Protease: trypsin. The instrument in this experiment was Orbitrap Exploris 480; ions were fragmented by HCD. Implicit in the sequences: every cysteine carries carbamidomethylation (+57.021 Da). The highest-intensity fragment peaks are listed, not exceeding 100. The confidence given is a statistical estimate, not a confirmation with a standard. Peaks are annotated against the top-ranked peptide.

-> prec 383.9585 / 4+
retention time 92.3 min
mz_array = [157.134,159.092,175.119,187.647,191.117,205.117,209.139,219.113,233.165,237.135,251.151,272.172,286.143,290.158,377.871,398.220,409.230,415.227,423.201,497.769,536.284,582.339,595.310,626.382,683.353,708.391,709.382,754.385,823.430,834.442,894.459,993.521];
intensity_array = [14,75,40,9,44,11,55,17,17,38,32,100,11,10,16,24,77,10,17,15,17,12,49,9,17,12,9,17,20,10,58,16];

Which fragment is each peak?
175.119	y1
272.172	y2
409.230	y3
205.117	y3(2+)
595.310	y4
708.391	y5
823.430	y6
894.459	y7
993.521	y8
415.227	y10(3+)
191.117	internal AF-CO
209.139	internal HV-CO
219.113	internal AF
237.135	internal HV
251.151	internal LH
398.220	internal FLH
423.201	internal HVAD
159.092	immonium W

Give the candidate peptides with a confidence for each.
AAFLHVADIWHPR (near certain)

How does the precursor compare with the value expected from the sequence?
Expected m/z 383.9585; deviation +0.1 ppm.

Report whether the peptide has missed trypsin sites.
There are none.

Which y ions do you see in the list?
y1, y2, y3, y4, y5, y6, y7, y8 and y10.